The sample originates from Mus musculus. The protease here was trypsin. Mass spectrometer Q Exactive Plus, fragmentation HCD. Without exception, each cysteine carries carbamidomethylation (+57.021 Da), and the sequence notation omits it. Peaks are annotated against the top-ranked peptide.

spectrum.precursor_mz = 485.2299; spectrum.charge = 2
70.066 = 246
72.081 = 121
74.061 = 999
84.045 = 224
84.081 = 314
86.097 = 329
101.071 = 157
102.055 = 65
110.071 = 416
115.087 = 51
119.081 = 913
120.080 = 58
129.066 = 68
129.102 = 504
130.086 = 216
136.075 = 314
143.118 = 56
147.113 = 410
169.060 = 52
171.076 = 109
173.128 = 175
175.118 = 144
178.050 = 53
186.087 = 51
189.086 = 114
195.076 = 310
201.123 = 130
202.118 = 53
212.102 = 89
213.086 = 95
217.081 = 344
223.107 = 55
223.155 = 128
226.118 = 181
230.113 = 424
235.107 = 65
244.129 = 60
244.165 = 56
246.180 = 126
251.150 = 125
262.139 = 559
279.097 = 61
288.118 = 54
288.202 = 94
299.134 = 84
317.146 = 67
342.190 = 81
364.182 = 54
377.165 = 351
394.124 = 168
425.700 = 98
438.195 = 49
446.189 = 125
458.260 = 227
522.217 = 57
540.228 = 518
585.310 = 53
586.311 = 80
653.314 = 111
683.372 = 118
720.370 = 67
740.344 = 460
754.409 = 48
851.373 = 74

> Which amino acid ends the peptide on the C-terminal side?
Lysine, i.e. K.

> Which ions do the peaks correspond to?
74.061 → a1
84.045 → imm(Q-NH3)
84.081 → imm(K-NH3)
86.097 → imm(L/I)
101.071 → imm(Q)
129.102 → y1-H2O
130.086 → y1-NH3
136.075 → imm(Y)
147.113 → y1
173.128 → internal-SI-CO
201.123 → internal-SI
202.118 → a2
212.102 → b2-H2O
213.086 → b2-NH3
230.113 → b2
244.129 → y2-H2O
262.139 → y2
279.097 → internal-YD
299.134 → b3-H2O
317.146 → b3
377.165 → y3
394.124 → internal-YDD
425.700 → y7-H2O 2+
522.217 → y4-H2O
540.228 → y4
653.314 → y5
740.344 → y6
851.373 → y7-NH3

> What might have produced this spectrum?
TQSIYDDK
Confidence: 99%

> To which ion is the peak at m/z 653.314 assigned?
m/z 653.314 is y5: the last 5 residues (IYDDK), charge 1+.

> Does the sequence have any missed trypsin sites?
None.